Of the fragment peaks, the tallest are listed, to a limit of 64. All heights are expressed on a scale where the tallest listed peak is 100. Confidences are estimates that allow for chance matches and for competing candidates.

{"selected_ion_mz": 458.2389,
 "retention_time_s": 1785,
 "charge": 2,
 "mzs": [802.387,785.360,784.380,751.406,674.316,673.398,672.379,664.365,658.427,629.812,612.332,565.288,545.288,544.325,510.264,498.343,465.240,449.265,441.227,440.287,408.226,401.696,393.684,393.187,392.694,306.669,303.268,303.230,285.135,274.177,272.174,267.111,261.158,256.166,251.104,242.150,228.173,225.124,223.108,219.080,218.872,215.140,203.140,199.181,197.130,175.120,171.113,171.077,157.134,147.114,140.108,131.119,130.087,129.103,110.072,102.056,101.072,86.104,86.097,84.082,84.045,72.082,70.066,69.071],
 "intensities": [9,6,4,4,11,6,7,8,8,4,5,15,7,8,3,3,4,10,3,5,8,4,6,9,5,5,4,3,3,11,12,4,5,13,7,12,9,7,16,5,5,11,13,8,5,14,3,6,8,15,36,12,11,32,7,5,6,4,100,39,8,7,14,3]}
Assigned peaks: 84.05 imm(E-H2O), 84.08 imm(K-NH3), 86.10 imm(L/I), 101.07 imm(Q), 102.06 imm(E), 110.07 imm(H), 129.10 y1-H2O, 130.09 y1-NH3, 147.11 y1, 225.12 b2-NH3, 242.15 b2, 261.16 y2, 392.69 y6-H2O++, 393.19 y6-NH3++, 401.70 y6++, 408.23 y3, 545.29 y4, 674.32 y5, 784.38 y6-H2O, 785.36 y6-NH3, 802.39 y6
Leading candidate: IQEHFNK - 0.99
Modified residues: none
Chemical formula: C41H62N12O12
Calculated monoisotopic mass: 914.4610 Da
Mass error: +2.4 ppm
Share of listed intensity explained: 48%
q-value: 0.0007
Order taken from the database: none

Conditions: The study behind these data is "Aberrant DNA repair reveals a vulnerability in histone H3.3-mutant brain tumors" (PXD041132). Species: Homo sapiens. Recorded for this sample: strain: U2OS; material: cells (histone gel bands from total extract). Digestion protease: trypsin. Spectra from Q Exactive HF, fragmentation method HCD.